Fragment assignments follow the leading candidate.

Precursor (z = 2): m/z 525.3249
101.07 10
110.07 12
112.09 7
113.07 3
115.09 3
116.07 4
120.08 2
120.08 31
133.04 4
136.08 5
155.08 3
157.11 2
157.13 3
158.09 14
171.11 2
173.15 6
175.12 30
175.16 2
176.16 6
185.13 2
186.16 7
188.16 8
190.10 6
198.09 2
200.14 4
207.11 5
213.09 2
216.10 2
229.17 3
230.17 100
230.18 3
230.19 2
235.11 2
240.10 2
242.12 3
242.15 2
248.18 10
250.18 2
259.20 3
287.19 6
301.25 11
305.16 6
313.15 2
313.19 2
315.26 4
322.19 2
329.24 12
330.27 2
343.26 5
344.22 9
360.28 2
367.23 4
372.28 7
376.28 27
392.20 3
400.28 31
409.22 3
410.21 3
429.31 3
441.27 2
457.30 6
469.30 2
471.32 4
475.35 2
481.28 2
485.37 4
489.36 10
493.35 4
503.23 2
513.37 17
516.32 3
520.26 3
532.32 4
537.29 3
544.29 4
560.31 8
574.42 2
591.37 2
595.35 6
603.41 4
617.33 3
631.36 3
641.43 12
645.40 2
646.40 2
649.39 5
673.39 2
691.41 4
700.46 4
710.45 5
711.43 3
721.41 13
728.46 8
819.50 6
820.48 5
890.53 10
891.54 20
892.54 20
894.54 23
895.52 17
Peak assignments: 175.12: y1 +R, 322.19: y2 +F, 409.22: y3 +S, 537.29: y4 +Q, 721.41: y6 +AI, 329.24: b1 +(+229.16)-V, 400.28: b2 +A, 513.37: b3 +I, 641.43: b4 +Q, 728.46: b5 +S, 157.11: y1-H2O, 158.09: y1-NH3, 305.16: y2-NH3, 392.20: y3-NH3, 520.26: y4-NH3, 710.45: b5-H2O, 711.43: b5-NH3, 301.25: a1, 372.28: a2, 485.37: a3, 700.46: a5, 516.32: prec-H2O^2, 313.19: internal-AIQ, 101.07: imm. Q, 112.09: imm. R-NH3, 120.08: imm. F, 230.17: intact tag
Best candidate: (+229.16)-VAIQSFR
How sure: secure, 99%
Mods: a TMT 6/10/11-plex tag on the N-terminus
Calculated mass: 1048.6232 Da
Intensity explained: 48%
Backbone bonds with an ion: 6 of 6
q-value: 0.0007
Protein match: Titin (Ttn, A2ASS6)
Protein positions: 27921-27927

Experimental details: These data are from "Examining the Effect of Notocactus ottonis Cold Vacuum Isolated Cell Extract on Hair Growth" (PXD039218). Sample details: organism: Mus musculus; material: skin; treatment: vehicle (propylene glycol, ethanol, water); time: 1 week; fraction: 4. The protease used was trypsin. Spectra were recorded on Q Exactive using HCD fragmentation.